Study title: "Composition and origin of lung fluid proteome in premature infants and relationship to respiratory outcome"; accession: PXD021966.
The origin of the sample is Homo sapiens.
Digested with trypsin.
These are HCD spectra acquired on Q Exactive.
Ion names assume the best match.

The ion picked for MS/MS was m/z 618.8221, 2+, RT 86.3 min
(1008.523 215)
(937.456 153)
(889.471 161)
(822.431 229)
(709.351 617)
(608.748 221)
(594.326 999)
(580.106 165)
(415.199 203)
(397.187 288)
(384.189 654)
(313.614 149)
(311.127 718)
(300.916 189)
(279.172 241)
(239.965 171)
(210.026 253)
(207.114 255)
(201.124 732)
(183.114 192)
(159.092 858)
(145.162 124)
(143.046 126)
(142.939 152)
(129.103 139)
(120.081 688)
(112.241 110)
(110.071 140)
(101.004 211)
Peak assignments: H immonium at 110.071 | W immonium at 159.092 | a2 at 201.124 | y3 at 384.189 | b3-H2O at 397.187 | b3 at 415.199 | y5 at 594.326 | y6 at 709.351 | y7 at 822.431 | y8 at 1008.523
First choice: EVWLDPLHDL, probability 99%
Chemical formula: C58H85N13O17
Calculated mass: 1235.6186 Da
Precursor error: +8.9 ppm
Explained intensity: 53%
Bonds covered: 5 of 9
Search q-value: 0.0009
Taxon: Homo sapiens
Precursor neutral mass: 1235.630 Da
Specificity: one end was not made by the enzyme